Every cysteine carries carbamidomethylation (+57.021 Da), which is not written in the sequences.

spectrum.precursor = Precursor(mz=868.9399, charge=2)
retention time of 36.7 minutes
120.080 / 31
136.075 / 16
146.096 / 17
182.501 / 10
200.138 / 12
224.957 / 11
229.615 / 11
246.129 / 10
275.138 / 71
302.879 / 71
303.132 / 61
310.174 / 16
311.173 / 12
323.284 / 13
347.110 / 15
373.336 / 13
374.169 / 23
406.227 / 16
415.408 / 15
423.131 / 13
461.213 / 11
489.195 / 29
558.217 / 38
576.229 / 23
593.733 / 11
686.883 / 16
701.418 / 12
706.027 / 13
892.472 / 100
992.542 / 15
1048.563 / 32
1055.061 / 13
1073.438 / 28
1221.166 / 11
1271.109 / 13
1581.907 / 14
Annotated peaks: 120.080 is immonium F | 200.138 is y2-H2O | 275.138 is a2 | 303.132 is b2 | 374.169 is b3 | 406.227 is y4 | 489.195 is b4 | 558.217 is b5-H2O | 576.229 is b5 | 892.472 is y8 | 1048.563 is y10
Putative peptide: [+26.0157]-EFADSLGVPFLETSAK
Probability correct: 0.40
Observed mass: 1735.865 Da

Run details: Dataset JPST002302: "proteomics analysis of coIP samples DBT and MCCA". organism=Mus musculus. Recorded for this sample: treatment: anti-DBT antibody pull-down. Protein cleavage by trypsin. Mass spectrometer: Q Exactive. Fragmentation method: HCD.